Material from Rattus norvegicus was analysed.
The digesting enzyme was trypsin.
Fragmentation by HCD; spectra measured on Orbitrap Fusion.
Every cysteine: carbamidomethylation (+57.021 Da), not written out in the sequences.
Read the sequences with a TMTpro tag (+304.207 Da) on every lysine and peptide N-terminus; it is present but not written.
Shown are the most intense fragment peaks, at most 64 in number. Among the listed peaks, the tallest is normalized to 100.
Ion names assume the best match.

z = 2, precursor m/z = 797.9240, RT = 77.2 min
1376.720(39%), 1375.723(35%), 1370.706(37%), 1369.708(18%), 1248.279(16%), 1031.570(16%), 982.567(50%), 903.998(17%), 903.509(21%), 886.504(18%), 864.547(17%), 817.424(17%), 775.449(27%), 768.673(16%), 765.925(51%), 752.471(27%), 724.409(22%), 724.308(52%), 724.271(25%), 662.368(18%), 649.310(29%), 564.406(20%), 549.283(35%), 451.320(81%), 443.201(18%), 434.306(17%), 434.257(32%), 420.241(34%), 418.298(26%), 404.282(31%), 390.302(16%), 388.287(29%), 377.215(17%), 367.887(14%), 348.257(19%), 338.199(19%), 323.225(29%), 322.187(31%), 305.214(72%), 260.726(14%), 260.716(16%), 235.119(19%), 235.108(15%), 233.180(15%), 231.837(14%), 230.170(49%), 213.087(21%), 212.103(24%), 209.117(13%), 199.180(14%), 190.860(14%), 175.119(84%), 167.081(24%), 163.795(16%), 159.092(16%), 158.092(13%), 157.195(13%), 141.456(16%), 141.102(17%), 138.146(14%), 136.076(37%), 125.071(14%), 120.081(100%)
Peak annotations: 158.09 is y1-NH3, 175.12 is y1, 305.21 is whole tag, 434.26 is b1, 549.28 is b2, 662.37 is b3, 765.93 is precursor-CH4SO²⁺, 775.45 is b4, 903.51 is b5, 982.57 is y8-CH4SO, 1031.57 is b6
Call: EDLLQQM(+15.99)LER 0.90
Modified residues: oxidation on M7
Elemental formula: C61[13C]7H116N16[15N]2O23S
Error: -1.4 ppm
Bond coverage: 7 of 9
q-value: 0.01
Source protein: Chloride channel protein (Clcn6, A6IU39)
Taxon: Rattus norvegicus
Precursor neutral mass: 1593.833 Da
Residues whose order the peaks leave open: M7-E9